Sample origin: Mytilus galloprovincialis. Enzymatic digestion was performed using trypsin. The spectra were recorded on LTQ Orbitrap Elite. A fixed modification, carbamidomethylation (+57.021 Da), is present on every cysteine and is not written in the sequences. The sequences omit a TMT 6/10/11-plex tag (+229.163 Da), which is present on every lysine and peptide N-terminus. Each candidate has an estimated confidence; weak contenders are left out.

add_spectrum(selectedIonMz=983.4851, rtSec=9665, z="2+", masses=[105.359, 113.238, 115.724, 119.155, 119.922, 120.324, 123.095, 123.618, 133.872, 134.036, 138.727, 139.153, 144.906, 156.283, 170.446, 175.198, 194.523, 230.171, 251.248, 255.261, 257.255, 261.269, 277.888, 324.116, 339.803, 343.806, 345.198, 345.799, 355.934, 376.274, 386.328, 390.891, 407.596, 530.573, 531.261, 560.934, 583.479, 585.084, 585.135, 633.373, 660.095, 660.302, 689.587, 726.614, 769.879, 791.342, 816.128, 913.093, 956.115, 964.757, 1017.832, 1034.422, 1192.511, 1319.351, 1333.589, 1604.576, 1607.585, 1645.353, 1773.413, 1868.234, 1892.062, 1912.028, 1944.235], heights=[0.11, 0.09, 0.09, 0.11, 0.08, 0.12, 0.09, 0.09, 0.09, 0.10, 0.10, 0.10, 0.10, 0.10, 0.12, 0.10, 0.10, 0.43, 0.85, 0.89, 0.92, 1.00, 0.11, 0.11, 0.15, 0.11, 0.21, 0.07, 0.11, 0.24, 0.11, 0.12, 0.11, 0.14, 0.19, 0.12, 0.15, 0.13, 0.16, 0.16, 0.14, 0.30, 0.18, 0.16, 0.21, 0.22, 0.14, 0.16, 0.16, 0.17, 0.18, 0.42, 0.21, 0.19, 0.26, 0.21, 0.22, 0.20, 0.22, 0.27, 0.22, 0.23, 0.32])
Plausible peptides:
  DADEMENWLQEK, almost certain
Molecular formula: C79[13C]8H134N18[15N]2O29S
Explained intensity: 18%
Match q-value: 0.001
Precursor neutral mass: 1964.956 Da
Stretches of unproven order: A2-D3, E6-N7, W8-L9, Q10-E11
Marked peaks: tag ion 230.171, b(1) 345.198, y(1) 376.274, b(3) 531.261, y(3) 633.373, b(4) 660.302, b(5) 791.342, b(7) 1034.422, b(9) 1333.589